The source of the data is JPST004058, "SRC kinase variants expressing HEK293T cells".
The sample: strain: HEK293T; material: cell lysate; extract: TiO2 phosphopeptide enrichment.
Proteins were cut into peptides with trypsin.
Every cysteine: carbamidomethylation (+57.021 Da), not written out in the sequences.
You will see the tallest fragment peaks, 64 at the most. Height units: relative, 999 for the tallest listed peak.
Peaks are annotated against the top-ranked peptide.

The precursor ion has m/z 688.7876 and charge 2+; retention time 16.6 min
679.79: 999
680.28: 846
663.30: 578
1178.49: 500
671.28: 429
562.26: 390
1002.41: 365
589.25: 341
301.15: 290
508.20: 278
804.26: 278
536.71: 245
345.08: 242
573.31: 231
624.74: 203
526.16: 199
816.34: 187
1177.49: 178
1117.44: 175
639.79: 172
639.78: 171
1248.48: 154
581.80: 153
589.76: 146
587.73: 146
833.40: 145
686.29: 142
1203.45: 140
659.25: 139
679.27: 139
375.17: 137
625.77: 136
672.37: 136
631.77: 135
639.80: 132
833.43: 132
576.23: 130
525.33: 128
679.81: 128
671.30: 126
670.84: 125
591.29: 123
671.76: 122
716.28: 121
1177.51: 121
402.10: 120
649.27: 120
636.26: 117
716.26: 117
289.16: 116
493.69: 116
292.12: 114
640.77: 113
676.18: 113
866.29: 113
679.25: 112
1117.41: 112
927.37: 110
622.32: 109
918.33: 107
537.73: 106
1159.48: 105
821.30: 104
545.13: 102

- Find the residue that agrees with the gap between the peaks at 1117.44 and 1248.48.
  The separation is 131.04, consistent with methionine (M) at residue mass 131.04.

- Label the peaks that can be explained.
  289.16 y2 | 375.17 b3 | 545.13 internal DGEY[Phospho] | 573.31 y5 | 624.74 y10^2+ | 639.80 precursor-H3PO4^2+ | 679.79 precursor-H2O^2+ | 680.28 precursor-NH3^2+ | 804.26 b6 | 816.34 y6 | 927.37 y7-H2O | 1002.41 y8 | 1117.44 y9 | 1248.48 y10

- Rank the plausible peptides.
  1) KMDGEY[Phospho]LGNNR	0.99

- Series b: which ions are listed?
  b3 and b6.